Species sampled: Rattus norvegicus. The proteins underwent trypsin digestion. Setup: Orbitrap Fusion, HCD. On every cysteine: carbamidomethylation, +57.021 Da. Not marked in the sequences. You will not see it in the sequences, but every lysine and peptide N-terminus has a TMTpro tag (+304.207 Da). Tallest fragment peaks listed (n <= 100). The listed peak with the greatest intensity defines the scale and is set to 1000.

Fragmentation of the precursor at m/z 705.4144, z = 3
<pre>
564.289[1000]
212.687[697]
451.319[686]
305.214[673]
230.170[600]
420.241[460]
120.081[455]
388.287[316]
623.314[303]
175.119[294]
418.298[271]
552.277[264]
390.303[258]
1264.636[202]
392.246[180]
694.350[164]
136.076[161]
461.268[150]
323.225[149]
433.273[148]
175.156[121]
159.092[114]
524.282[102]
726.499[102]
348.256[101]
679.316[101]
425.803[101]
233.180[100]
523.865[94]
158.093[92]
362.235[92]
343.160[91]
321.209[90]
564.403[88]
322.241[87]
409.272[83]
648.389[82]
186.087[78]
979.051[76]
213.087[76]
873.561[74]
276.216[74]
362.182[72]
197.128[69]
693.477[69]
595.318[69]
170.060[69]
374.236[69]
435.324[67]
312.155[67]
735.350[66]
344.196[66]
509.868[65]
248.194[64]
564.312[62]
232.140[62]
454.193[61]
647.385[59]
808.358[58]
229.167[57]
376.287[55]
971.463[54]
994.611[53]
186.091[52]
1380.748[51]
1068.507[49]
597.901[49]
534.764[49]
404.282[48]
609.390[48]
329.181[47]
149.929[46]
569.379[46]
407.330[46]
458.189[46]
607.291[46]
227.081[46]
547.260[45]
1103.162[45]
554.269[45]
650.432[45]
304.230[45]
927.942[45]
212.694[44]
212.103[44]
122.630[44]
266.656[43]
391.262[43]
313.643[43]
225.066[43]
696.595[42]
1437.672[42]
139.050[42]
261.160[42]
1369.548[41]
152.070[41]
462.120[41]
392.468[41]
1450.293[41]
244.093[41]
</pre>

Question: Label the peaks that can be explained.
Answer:
| m/z | ion |
|---|---|
| 120.081 | imm. F |
| 158.093 | y1-NH3 |
| 175.119 | y1 |
| 232.140 | y2 |
| 305.214 | cleaved tag |
| 344.196 | internal PVF |
| 362.182 | y3-NH3 |
| 390.303 | a1 |
| 418.298 | b1 |
| 425.803 | b2^2 |
| 523.865 | b4^2 |
| 534.764 | y9^2 |
| 547.260 | y5-NH3 |
| 564.289 | y5 |
| 679.316 | y6 |
| 808.358 | y7 |
| 1068.507 | y9 |
| 1264.636 | y11 |

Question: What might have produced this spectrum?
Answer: IKPVFIEDANFGR
Certainty: very high

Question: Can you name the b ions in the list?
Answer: b1, b2 and b4.

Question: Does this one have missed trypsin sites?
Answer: No.

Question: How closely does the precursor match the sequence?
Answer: theoretical_mz=705.4133; error=+1.5 ppm.